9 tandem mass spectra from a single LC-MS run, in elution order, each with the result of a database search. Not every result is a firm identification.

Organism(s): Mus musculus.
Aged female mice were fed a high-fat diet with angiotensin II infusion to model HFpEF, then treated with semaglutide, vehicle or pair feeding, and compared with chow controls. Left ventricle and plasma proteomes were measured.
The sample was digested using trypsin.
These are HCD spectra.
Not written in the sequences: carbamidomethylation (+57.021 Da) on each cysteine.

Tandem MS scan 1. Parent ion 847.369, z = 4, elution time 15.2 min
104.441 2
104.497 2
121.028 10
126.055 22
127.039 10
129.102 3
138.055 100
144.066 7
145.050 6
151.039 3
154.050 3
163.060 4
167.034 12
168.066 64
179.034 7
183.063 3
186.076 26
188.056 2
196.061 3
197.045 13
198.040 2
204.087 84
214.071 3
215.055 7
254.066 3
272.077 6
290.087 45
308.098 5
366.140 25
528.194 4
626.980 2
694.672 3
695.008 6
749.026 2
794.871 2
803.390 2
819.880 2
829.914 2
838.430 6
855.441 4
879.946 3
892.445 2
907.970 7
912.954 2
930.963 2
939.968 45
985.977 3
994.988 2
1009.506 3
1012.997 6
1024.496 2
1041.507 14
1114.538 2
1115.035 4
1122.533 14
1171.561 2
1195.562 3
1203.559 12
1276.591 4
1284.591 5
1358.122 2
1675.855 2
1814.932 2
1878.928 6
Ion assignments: no assignments
Plausible peptides: unassigned

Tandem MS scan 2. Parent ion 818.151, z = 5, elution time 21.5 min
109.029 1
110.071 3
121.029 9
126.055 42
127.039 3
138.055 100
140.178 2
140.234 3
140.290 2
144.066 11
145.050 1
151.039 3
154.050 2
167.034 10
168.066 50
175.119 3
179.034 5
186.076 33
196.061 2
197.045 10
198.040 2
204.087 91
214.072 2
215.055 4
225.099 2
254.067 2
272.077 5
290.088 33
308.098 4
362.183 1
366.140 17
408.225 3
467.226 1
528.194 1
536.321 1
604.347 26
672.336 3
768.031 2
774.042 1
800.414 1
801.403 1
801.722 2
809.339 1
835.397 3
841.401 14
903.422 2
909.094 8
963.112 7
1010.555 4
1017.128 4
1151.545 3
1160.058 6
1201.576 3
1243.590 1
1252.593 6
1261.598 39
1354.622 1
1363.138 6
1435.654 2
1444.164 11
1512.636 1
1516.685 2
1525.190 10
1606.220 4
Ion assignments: 110.071 [H immonium], 138.055 [oxonium HexNAc fragment], 144.066 [oxonium HexNAc fragment], 168.066 [oxonium HexNAc-2H2O], 175.119 [y1], 186.076 [oxonium HexNAc-H2O], 204.087 [oxonium HexNAc], 225.099 [b2], 290.088 [oxonium NeuGc-H2O], 308.098 [oxonium NeuGc], 366.140 [oxonium HexHexNAc], 467.226 [b4], 528.194 [oxonium Hex2HexNAc], 536.321 [y4], 841.401 [Y1^3], 909.094 [Y2^3], 963.112 [Y3^3], 1010.555 [y8], 1017.128 [Y4^3], 1160.058 [Y0^2], 1261.598 [Y1^2], 1363.138 [Y2^2], 1444.164 [Y3^2], 1525.190 [Y4^2], 1606.220 [Y5^2]
Plausible peptides:
- HSIEHFNN(HexNAc4Hex4NeuGc1)NTDHSHLFTLR, 0.90
Monoisotopic mass: 4085.7132 Da; Bonds covered: 5 of 18; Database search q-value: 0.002; Residues whose order the peaks leave open: H1-S2, I3-E4, H5-D11, H12-L15, F16-L18

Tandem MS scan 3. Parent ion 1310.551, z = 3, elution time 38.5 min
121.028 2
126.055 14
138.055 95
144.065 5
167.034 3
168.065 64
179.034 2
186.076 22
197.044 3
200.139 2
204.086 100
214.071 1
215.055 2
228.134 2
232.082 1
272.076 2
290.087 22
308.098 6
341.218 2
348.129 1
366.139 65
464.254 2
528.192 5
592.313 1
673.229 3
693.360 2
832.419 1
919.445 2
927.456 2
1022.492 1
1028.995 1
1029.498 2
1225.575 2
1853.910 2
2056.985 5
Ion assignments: 138.055 [oxonium HexNAc fragment], 144.065 [oxonium HexNAc fragment], 168.065 [oxonium HexNAc-2H2O], 186.076 [oxonium HexNAc-H2O], 200.139 [a2], 204.086 [oxonium HexNAc], 228.134 [b2], 290.087 [oxonium NeuGc-H2O], 308.098 [oxonium NeuGc], 341.218 [b3], 366.139 [oxonium HexHexNAc], 464.254 [y4], 528.192 [oxonium Hex2HexNAc], 592.313 [y5], 693.360 [y6], 832.419 [b7], 919.445 [b8], 927.456 [Y0^2], 1022.492 [y9], 1028.995 [Y1^2], 1029.498 [Y1^2 isotope], 1853.910 [Y0], 2056.985 [Y1]
Plausible peptides:
- NLINDYVSN(HexNAc4Hex4NeuGc2)QTQGM(ox)IK as its M+1 isotope, 0.90
Monoisotopic mass: 3927.6084 Da; Bonds covered: 7 of 15; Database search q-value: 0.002; Residues whose order the peaks leave open: N1-L2, N4-V7, N9-Q10, G13-K16

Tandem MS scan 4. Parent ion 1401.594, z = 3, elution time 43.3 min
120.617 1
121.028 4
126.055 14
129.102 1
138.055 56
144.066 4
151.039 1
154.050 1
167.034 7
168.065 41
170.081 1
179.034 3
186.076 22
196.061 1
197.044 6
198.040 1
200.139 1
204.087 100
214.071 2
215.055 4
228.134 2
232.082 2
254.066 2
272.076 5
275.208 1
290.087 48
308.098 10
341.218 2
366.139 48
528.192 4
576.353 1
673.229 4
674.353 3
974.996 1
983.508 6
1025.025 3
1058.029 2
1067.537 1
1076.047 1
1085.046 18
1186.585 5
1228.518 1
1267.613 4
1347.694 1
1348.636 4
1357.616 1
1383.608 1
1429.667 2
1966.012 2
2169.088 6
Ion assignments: 129.102 [y1-H2O], 138.055 [oxonium HexNAc fragment], 144.066 [oxonium HexNAc fragment], 168.065 [oxonium HexNAc-2H2O], 186.076 [oxonium HexNAc-H2O], 200.139 [a2], 204.087 [oxonium HexNAc], 228.134 [b2], 275.208 [y2], 290.087 [oxonium NeuGc-H2O], 308.098 [oxonium NeuGc], 341.218 [b3], 366.139 [oxonium HexHexNAc], 528.192 [oxonium Hex2HexNAc], 576.353 [y5], 983.508 [Y0^2], 1085.046 [Y1^2], 1186.585 [Y2^2], 1267.613 [Y3^2], 1348.636 [Y4^2], 1429.667 [b13-H2O], 1966.012 [Y0], 2169.088 [Y1]
Plausible peptides:
- NLINDYVSN(HexNAc4Hex5NeuGc2)QTQGMIKK, 0.90
Monoisotopic mass: 4201.7612 Da; Bonds covered: 4 of 16; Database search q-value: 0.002; Residues whose order the peaks leave open: N1-L2, N4-Q12, G13-I15

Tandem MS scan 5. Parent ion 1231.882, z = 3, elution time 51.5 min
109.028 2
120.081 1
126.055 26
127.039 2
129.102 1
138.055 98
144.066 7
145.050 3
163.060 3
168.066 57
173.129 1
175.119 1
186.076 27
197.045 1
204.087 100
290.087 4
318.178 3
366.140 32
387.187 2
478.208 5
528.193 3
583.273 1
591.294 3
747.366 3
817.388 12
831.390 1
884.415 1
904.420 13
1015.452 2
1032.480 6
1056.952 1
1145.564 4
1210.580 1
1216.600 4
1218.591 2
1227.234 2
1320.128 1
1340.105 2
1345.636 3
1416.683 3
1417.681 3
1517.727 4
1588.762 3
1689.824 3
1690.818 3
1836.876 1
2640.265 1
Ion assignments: 120.081 [F immonium], 129.102 [y1-H2O], 138.055 [oxonium HexNAc fragment], 144.066 [oxonium HexNAc fragment], 168.066 [oxonium HexNAc-2H2O], 173.129 [a2], 186.076 [oxonium HexNAc-H2O], 204.087 [oxonium HexNAc], 318.178 [y3], 366.140 [oxonium HexHexNAc], 387.187 [b4], 478.208 [y4], 528.193 [oxonium Hex2HexNAc], 583.273 [b6-NH3], 591.294 [y5], 747.366 [b7], 817.388 [y7], 831.390 [b8-NH3], 904.420 [y8], 1015.452 [y9-NH3], 1032.480 [y9], 1145.564 [y10], 1216.600 [y11], 1218.591 [Y0^2], 1320.128 [Y1^2], 1345.636 [y12], 1416.683 [y13], 1417.681 [y13 isotope], 1517.727 [y14], 1588.762 [y15], 1689.824 [y16], 1690.818 [y16 isotope], 1836.876 [y17]
Plausible peptides:
- SLGEVN(HexNAc3Hex4)FTATAEALQSPELCGNK, 0.90
Monoisotopic mass: 3692.6133 Da; Bonds covered: 15 of 22; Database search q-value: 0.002; Residues whose order the peaks leave open: S1-E4, V5-N6, P17-E18, G21-K23

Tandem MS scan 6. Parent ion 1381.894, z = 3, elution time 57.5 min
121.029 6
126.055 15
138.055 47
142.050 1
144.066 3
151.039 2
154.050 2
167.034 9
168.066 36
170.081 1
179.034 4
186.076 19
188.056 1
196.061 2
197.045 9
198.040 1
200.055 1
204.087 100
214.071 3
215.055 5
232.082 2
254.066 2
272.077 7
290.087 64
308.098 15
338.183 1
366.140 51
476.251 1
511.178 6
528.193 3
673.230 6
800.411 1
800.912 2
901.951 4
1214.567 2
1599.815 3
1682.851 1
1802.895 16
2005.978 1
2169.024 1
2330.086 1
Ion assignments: no assignments
Plausible peptides: no confident match

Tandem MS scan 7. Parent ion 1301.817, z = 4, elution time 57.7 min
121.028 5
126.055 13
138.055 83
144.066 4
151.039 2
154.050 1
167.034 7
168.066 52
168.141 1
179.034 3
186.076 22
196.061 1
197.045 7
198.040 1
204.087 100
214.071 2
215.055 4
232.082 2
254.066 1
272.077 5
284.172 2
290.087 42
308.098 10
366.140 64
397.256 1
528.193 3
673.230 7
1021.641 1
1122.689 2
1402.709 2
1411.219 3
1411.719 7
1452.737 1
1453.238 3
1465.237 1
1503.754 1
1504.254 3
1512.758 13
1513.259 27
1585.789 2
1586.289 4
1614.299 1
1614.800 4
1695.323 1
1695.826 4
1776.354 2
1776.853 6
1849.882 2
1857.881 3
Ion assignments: no assignments
Plausible peptides: not identified

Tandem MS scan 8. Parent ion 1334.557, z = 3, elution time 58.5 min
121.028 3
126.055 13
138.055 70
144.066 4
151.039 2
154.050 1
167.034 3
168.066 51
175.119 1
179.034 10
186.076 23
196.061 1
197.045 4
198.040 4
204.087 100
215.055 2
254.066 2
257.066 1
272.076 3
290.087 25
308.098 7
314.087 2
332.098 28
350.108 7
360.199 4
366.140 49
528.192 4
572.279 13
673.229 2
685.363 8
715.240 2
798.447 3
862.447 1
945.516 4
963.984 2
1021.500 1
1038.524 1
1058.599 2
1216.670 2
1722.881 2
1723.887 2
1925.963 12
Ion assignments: 138.055 [oxonium HexNAc fragment], 144.066 [oxonium HexNAc fragment], 168.066 [oxonium HexNAc-2H2O], 175.119 [y1], 186.076 [oxonium HexNAc-H2O], 204.087 [oxonium HexNAc], 290.087 [oxonium NeuGc-H2O], 308.098 [oxonium NeuGc], 360.199 [y3], 366.140 [oxonium HexHexNAc], 528.192 [oxonium Hex2HexNAc], 572.279 [y5], 685.363 [y6], 798.447 [y7], 945.516 [y8], 1021.500 [b10-NH3], 1038.524 [b10], 1058.599 [y9], 1216.670 [y11], 1722.881 [Y0], 1723.887 [Y0 isotope], 1925.963 [Y1]
Plausible peptides:
- YTGN(HexNAc5Hex4NeuGc2)ASALFILPDQGR as its M+1 isotope, 0.90
Monoisotopic mass: 3999.6625 Da; Bonds covered: 8 of 15; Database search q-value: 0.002; Residues whose order the peaks leave open: Y1-A5, S6-A7, P12-D13, Q14-G15

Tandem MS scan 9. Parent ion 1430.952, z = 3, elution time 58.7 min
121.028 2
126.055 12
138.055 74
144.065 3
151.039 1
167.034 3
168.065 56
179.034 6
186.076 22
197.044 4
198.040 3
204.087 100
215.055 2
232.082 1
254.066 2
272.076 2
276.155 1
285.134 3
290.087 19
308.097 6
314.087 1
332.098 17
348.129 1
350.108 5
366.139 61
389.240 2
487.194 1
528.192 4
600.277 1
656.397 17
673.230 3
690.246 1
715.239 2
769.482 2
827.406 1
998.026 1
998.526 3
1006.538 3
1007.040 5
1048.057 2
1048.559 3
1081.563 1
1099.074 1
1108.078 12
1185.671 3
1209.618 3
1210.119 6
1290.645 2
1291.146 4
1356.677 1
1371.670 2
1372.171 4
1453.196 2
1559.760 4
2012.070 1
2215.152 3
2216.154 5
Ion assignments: 138.055 [oxonium HexNAc fragment], 144.065 [oxonium HexNAc fragment], 168.065 [oxonium HexNAc-2H2O], 186.076 [oxonium HexNAc-H2O], 204.087 [oxonium HexNAc], 276.155 [y2], 285.134 [b2], 290.087 [oxonium NeuGc-H2O], 308.097 [oxonium NeuGc], 366.139 [oxonium HexHexNAc], 389.240 [y3], 487.194 [b4], 528.192 [oxonium Hex2HexNAc], 600.277 [b5], 656.397 [y6], 769.482 [y7], 827.406 [b7], 1006.538 [Y0^2], 1007.040 [Y0^2 isotope], 1108.078 [Y1^2], 1185.671 [y11], 1209.618 [Y2^2], 1210.119 [Y2^2 isotope], 1290.645 [Y3^2], 1291.146 [Y3^2 isotope], 1356.677 [b12], 1371.670 [Y4^2], 1372.171 [Y4^2 isotope], 2012.070 [Y0], 2215.152 [Y1], 2216.154 [Y1 isotope]
Plausible peptides:
- FHSDLN(HexNAc5Hex4NeuGc2)ISESLIPAVIEK as its M+1 isotope, 0.90
Monoisotopic mass: 4288.8514 Da; Bonds covered: 8 of 17; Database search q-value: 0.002; Residues whose order the peaks leave open: F1-H2, S3-D4, N6-I7, S8-L11, P13-V15, E17-K18